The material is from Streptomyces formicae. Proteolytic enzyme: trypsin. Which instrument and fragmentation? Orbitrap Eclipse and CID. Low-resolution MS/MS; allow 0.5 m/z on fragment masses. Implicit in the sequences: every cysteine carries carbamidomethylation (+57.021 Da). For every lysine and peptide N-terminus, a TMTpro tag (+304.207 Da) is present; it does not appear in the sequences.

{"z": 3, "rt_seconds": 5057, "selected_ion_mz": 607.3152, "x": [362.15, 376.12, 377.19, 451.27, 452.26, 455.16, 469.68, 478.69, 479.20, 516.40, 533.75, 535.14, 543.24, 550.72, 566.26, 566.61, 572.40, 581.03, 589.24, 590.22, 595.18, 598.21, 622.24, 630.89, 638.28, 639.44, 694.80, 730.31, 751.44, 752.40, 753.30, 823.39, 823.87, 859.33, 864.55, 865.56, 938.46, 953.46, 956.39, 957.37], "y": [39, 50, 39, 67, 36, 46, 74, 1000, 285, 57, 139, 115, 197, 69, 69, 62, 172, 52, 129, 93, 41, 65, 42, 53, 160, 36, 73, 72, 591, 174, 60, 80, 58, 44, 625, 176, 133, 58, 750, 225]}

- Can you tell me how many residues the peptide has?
  A total of 12 residues.

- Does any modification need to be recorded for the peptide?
  Nope.

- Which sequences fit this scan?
  FWLLPESEHSDR
Estimated probability: 99%

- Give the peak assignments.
  y(8)^2 478.69
y(9)^2 535.14
b(7)^2 589.24
b(2) 638.28
b(2) iso1 639.44
y(6) 730.31
b(3) 751.44
b(3) iso1 752.40
b(11)^2 823.39
y(7) 859.33
b(4) 864.55
b(4) iso1 865.56
y(8) 956.39
y(8) iso1 957.37

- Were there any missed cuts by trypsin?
  Missed cleavages: none.